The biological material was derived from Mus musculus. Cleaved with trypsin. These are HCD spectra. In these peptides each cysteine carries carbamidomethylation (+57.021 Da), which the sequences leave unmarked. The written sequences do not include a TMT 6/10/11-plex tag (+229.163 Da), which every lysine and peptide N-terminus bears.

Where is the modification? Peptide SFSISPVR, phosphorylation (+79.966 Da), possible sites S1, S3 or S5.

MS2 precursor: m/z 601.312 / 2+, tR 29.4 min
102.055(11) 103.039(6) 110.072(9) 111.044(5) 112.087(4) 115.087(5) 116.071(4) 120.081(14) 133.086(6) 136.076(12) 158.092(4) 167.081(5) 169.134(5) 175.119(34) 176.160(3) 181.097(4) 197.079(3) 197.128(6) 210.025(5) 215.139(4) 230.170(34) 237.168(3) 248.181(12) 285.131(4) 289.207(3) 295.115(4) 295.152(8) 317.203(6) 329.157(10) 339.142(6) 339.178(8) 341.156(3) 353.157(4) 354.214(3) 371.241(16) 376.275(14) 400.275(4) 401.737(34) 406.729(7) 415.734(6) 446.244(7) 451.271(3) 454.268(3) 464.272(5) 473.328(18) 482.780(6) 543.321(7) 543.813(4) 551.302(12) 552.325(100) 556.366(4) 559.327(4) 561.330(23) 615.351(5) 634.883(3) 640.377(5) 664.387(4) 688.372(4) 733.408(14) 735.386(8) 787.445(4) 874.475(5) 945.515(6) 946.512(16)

SFSIS(+79.97)PVR, modified at S5. The site that agrees with b3 at 551.302 and b4 at 664.387 is S5 and not S3. Looking at b1 at 317.203, b2 at 464.272 and b3 at 551.302, the match is with S5, not with S1.

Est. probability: 0.99
Peak identities:
112.087,immonium R-NH3
120.081,immonium F
158.092,y1-NH3
175.119,y1
230.170,whole tag
289.207,a1
317.203,b1
354.214,y3-NH3
371.241,y3
464.272,b2
551.302,b3
552.325,prec-H3PO4^2
640.377,y6-H3PO4
664.387,b4
733.408,b5-H3PO4
787.445,y7-H3PO4